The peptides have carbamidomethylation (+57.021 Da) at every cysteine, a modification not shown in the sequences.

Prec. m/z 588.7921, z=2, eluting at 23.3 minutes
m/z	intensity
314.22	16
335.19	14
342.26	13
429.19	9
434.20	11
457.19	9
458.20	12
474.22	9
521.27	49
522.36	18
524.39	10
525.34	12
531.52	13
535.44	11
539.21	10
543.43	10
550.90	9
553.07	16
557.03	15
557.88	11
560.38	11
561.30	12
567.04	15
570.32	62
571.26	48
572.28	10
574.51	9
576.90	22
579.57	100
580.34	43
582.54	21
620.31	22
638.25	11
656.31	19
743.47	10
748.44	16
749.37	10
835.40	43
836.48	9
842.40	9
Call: GGGGLSQVSVCR, probability 0.99
Theoretical neutral mass: 1175.5717 Da
Share of listed intensity explained: 51%
Bond coverage: 7 of 11
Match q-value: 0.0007
Peptide ends: one end was not made by the enzyme
Order not fixed by the main ion series: G2-L5, C11-R12
Peak labels:
- y2, 335.19
- y3, 434.20
- y4, 521.27
- y5, 620.31
- y6, 748.44
- y7, 835.40
- y11++, 560.38
- b5, 342.26
- b6, 429.19
- b8, 656.31
- b9, 743.47
- b10, 842.40
- b7-H2O, 539.21
- b8-H2O, 638.25
- a5, 314.22
- precursor-H2O++, 579.57
- y4 isotope, 522.36
- y6 isotope, 749.37
- y7 isotope, 836.48

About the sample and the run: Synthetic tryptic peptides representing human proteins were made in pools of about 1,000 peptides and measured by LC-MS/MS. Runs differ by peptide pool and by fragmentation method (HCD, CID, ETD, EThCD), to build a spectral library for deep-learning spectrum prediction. Recorded for this sample: run type: standard; material: synthetic tryptic peptide pool. Setup: Orbitrap Fusion ETD, CID. Low-resolution MS/MS; allow 0.5 m/z on fragment masses. Source: synthetic peptides.